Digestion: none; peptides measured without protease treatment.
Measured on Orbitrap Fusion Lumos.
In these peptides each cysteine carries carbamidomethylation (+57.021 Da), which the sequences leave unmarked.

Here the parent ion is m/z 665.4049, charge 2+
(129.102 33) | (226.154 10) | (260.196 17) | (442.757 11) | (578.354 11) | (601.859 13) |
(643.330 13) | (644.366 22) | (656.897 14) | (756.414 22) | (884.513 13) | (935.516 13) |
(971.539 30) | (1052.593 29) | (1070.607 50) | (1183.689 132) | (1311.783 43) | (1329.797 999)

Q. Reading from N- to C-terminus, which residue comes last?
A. K, that is, lysine.

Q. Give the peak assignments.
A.
- 260.196: y2
- 643.330: b5
- 756.414: b6
- 884.513: b7
- 442.757: b7++
- 971.539: b8
- 1070.607: b9
- 1183.689: b10
- 129.102: y1-H2O
- 1052.593: b9-H2O
- 1329.797: precursor

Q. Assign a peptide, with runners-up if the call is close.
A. RVYSHLKSVLK
Match probability: 0.99

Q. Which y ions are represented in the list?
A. y2.